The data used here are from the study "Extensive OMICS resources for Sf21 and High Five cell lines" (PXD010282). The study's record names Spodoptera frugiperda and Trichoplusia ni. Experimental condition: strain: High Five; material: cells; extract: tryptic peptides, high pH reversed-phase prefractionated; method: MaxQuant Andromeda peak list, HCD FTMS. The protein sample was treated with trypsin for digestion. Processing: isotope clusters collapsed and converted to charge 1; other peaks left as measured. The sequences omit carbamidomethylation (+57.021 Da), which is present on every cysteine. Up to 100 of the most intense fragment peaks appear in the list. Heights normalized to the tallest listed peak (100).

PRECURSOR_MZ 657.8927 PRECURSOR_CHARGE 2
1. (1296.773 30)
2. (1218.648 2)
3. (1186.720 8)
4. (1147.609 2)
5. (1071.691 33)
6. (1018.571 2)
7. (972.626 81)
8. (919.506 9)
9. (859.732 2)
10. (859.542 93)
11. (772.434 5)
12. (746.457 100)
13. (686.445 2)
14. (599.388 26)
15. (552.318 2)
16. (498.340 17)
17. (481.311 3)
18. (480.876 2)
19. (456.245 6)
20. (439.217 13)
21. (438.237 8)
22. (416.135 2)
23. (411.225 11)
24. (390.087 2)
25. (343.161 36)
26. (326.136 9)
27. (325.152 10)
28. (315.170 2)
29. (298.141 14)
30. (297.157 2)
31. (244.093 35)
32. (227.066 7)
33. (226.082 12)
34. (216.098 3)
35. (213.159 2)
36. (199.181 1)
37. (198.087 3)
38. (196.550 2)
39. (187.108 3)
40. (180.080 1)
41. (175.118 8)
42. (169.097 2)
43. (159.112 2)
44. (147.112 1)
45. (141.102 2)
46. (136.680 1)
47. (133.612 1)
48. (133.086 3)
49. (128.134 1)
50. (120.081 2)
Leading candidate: QDVLLFTPILR - confident, 99%
Formula: C62H103N15O16
Calculated monoisotopic mass: 1313.7707 Da
Explained intensity: 82%
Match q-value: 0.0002
Organism: Trichoplusia ni
Measured neutral mass: 1313.771 Da
Order not shown by the fragments: P8-L10
Assignments:
  120.081 imm(F)
  175.118 y_1
  213.159 int. VL
  216.098 a_2
  226.082 b_2-H2O
  227.066 b_2-NH3
  244.093 b_2
  315.170 a_3
  325.152 b_3-H2O
  326.136 b_3-NH3
  343.161 b_3
  438.237 b_4-H2O
  439.217 b_4-NH3
  456.245 b_4
  481.311 y_4-NH3
  498.340 y_4
  599.388 y_5
  746.457 y_6
  859.542 y_7
  972.626 y_8
  1071.691 y_9
  1186.720 y_10